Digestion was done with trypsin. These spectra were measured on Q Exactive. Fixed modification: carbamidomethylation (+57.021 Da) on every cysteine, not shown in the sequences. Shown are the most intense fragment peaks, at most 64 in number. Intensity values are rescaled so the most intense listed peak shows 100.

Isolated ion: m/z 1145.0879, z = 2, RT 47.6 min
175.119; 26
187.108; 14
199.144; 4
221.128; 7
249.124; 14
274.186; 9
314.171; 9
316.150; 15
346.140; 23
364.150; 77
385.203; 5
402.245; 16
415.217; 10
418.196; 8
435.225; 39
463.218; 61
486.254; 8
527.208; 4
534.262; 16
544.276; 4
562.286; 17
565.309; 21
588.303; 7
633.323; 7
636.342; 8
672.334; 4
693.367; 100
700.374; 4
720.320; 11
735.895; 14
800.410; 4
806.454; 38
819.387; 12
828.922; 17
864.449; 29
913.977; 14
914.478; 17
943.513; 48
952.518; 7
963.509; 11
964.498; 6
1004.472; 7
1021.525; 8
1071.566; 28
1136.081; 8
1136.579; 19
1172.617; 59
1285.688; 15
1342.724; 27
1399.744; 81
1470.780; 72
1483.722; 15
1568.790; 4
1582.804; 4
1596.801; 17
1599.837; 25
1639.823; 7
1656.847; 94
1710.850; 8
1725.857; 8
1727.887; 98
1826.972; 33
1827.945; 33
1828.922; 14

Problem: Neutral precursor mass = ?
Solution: 2288.161 Da [(m/z − 1.00728) × 2].

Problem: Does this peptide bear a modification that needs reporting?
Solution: No, none.

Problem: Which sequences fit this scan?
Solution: FTDVVAGEAGGITQHIGAYQVR
Confidence: 99%

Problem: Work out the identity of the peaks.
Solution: 175.119 y1, 274.186 y2, 402.245 y3, 565.309 y4, 636.342 y5, 693.367 y6, 806.454 y7, 943.513 y8, 1071.566 y9, 1172.617 y10, 1285.688 y11, 1342.724 y12, 1399.744 y13, 700.374 y13^2+, 1470.780 y14, 735.895 y14^2+, 1599.837 y15, 800.410 y15^2+, 1656.847 y16, 828.922 y16^2+, 1727.887 y17, 864.449 y17^2+, 913.977 y18^2+, 963.509 y19^2+, 249.124 b2, 364.150 b3, 463.218 b4, 562.286 b5, 633.323 b6, 819.387 b8, 1004.472 b11, 1483.722 b15, 1596.801 b16, 1582.804 y15-NH3, 1639.823 y16-NH3, 1710.850 y17-NH3, 346.140 b3-H2O, 544.276 b5-H2O, 672.334 b7-H2O, 221.128 a2, 435.225 a4, 1136.081 precursor-H2O^2+, 1136.579 precursor-NH3^2+, 199.144 VV internal, 314.171 DVV internal, 316.150 TDV internal, 415.217 TDVV internal, 914.478 y18^2+ isotope

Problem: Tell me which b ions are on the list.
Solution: b2, b3, b4, b5, b6, b8, b11, b15 and b16.

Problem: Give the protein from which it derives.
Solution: Translation initiation factor IF-2 (infB, Q0RDS4), residues 538 to 559.

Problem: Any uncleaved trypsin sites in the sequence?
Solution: None were missed.